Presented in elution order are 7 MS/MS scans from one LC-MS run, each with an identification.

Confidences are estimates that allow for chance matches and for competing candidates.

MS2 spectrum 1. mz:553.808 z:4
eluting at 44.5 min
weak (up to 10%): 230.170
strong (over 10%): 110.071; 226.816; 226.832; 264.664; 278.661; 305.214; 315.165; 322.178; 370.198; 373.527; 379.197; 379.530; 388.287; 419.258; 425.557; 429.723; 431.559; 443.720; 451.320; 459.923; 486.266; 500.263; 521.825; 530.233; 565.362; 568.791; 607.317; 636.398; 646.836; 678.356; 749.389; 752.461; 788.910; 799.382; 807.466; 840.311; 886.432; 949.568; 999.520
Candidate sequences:
- (+304.21)-GGHSGGEIHVGLGNANK(+304.21) 0.99
Matched intensity: 64%; Neutral mass: 2211.203 Da
Ion assignments: 110.071 [imm. H], 278.661 [b3++], 305.214 [cleaved tag], 322.178 [b4++], 379.197 [b6++], 379.530 [b9+++], 419.258 [b2], 431.559 [b11+++], 443.720 [b7++], 451.320 [y1], 500.263 [b8++], 565.362 [y2], 568.791 [b9++], 636.398 [y3], 646.836 [b11++], 788.910 [b14++], 807.466 [y5], 886.432 [b7], 999.520 [b8]

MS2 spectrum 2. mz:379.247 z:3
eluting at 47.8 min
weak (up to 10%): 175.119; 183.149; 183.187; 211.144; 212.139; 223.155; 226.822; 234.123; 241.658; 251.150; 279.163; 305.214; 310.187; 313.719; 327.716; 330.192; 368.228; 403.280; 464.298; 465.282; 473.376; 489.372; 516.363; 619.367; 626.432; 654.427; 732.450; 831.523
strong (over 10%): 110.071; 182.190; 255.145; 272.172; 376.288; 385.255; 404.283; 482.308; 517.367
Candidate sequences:
- (+304.21)-VLHPLPR 0.99
Matched intensity: 89%; Neutral mass: 1134.719 Da
Ion assignments: 110.071 [imm. H], 175.119 [y1], 183.149 [internal-PL-CO], 211.144 [internal-PL], 223.155 [internal-LH-CO], 241.658 [y4++], 251.150 [internal-LH], 255.145 [y2-NH3], 272.172 [y2], 305.214 [cleaved tag], 310.187 [y5++], 327.716 [b3++], 368.228 [y3-NH3], 376.288 [a1], 385.255 [y3], 404.283 [b1], 464.298 [y4-H2O], 465.282 [y4-NH3], 482.308 [y4], 489.372 [a2], 517.367 [b2], 619.367 [y5], 626.432 [a3], 654.427 [b3], 732.450 [y6]

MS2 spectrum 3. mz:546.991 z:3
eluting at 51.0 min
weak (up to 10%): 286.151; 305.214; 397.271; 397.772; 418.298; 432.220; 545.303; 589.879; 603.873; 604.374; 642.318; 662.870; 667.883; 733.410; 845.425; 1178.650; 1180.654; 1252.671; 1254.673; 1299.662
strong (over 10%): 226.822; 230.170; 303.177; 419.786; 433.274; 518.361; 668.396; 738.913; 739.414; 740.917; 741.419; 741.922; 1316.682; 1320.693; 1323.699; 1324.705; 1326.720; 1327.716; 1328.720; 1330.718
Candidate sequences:
- (+304.21)-GK(+304.21)WNLEQR 0.90
Matched intensity: 13%; Neutral mass: 1637.951 Da
Ion assignments: 286.151 [y2-NH3], 303.177 [y2], 305.214 [cleaved tag], 397.772 [b2++], 432.220 [y3], 545.303 [y4], 604.374 [b5++], 642.318 [y5-NH3], 845.425 [y6]

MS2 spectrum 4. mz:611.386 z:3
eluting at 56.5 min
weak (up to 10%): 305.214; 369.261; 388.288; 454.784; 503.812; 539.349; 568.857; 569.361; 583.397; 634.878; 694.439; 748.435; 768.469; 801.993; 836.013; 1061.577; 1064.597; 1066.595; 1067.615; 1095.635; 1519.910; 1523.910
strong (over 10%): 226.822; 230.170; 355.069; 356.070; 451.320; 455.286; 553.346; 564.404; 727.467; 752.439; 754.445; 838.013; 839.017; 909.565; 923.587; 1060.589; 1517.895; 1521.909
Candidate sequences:
- (+304.21)-K(+304.21)GDPVYLK(+304.21) 0.99
Matched intensity: 49%; Neutral mass: 1831.136 Da
Ion assignments: 305.214 [cleaved tag], 369.261 [b1++], 451.320 [y1], 455.286 [b3++], 503.812 [b4++], 553.346 [b5++], 564.404 [y2], 634.878 [b6++], 727.467 [y3], 909.565 [b3], 923.587 [y5], 1095.635 [y7]

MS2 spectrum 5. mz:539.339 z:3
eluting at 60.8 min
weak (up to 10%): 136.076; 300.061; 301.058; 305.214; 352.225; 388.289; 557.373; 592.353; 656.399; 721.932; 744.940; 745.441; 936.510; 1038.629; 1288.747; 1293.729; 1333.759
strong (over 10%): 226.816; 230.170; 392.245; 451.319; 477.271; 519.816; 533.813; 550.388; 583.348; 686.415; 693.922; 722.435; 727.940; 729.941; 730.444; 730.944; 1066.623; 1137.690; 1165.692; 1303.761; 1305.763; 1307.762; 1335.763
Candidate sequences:
- (+304.21)-RLEYSLVK(+304.21) 0.98
Matched intensity: 31%; Neutral mass: 1614.995 Da
Ion assignments: 136.076 [imm. Y], 305.214 [cleaved tag], 352.225 [b3++], 451.319 [y1], 477.271 [b5++], 533.813 [b6++], 550.388 [y2], 557.373 [b2-NH3], 583.348 [b7++], 686.415 [b3-NH3], 936.510 [b5-NH3], 1038.629 [a6], 1066.623 [b6], 1137.690 [y7-H2O], 1165.692 [b7]

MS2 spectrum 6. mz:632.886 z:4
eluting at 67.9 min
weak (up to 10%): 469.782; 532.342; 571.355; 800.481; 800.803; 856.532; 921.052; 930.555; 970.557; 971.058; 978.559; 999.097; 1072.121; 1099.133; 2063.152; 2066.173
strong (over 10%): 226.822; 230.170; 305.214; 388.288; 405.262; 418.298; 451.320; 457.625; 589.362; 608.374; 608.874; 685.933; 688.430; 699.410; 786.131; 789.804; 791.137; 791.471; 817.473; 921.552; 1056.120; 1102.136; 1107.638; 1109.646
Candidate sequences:
- (+304.21)-LNGVELLDK(+304.21)ETTRK(+304.21) 0.99
Matched intensity: 51%; Neutral mass: 2527.515 Da
Ion assignments: 305.214 [cleaved tag], 405.262 [y4++], 418.298 [b1], 451.320 [y1], 457.625 [y6+++], 469.782 [y5++], 532.342 [b2], 571.355 [y9+++], 589.362 [b3], 685.933 [y6++], 688.430 [b4], 791.471 [y8-NH3++], 817.473 [b5], 856.532 [y9++], 921.052 [y10++], 921.552 [y10++ 13C], 930.555 [b6], 999.097 [y12++], 1056.120 [y13++]

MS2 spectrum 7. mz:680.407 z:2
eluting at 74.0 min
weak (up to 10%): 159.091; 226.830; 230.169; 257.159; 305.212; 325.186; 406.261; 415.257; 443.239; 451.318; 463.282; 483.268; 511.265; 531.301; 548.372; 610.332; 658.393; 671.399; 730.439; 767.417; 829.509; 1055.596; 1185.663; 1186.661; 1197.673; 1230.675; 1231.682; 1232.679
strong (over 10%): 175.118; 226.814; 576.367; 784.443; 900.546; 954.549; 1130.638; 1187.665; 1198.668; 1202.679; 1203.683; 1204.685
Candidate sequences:
- (+304.21)-TGLPGVAWVR 0.99
Matched intensity: 35%; Neutral mass: 1358.799 Da
Ion assignments: 159.091 [imm. W], 175.118 [y1], 257.159 [y2-NH3], 305.212 [cleaved tag], 325.186 [internal-GLPG], 406.261 [b1], 443.239 [y3-NH3], 463.282 [b2], 511.265 [internal-PGVAW], 531.301 [y4], 548.372 [a3], 576.367 [b3], 610.332 [internal-PGVAWV], 671.399 [prec-H2O++], 730.439 [b5], 767.417 [y7-NH3], 784.443 [y7], 829.509 [b6], 900.546 [b7], 954.549 [y9]

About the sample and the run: The digesting enzyme was trypsin. Acquisition instrument: Orbitrap Fusion Lumos.